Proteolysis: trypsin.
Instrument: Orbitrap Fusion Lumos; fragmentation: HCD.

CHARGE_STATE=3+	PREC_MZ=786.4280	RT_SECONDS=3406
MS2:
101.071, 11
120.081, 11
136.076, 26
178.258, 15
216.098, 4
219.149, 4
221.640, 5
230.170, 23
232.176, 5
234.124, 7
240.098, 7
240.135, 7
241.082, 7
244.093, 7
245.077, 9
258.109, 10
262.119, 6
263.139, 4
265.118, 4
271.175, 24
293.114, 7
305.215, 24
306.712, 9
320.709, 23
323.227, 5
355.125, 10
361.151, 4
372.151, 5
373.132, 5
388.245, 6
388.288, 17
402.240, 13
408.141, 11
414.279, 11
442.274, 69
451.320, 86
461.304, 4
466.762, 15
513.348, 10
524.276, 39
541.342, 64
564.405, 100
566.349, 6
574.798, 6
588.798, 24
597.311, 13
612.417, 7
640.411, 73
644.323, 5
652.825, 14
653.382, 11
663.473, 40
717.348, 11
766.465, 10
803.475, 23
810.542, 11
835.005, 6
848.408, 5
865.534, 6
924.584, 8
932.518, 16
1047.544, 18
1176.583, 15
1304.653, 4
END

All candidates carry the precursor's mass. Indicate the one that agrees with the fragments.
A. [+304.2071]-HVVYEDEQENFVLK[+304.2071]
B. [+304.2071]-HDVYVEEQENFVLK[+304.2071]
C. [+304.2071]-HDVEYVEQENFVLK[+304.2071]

It's A: [+304.2071]-HVVYEDEQENFVLK[+304.2071].

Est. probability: 99%
Assignments: 564.405 is y2 | 451.320 is y1 | 640.411 is b3 | 442.274 is b1 | 541.342 is b2 | 663.473 is y3 | 524.276 is b6^2 | 136.076 is Y immonium | 271.175 is b2^2 | 588.798 is b7^2 | 305.215 is intact tag | 803.475 is b4 | 320.709 is b3^2 | 1047.544 is b6 | 932.518 is b5 | 1176.583 is b7 | 466.762 is b5^2 | 652.825 is b8^2 | 402.240 is b4^2 | 101.071 is Q immonium | 120.081 is F immonium | 717.348 is b9^2 | 414.279 is a1 | 408.141 is internal YED | 810.542 is y4 | 258.109 is internal EQ | 513.348 is a2 | 245.077 is internal ED | 924.584 is y5 | 612.417 is a3 | 293.114 is internal YE | 240.098 is internal EQ-18 | 244.093 is internal EN | 234.124 is internal NF-28 | 262.119 is internal NF | 372.151 is internal QEN | 221.640 is b1^2 | 1304.653 is b8 | 265.118 is internal YE-28 | 216.098 is internal EN-28 | 263.139 is internal VY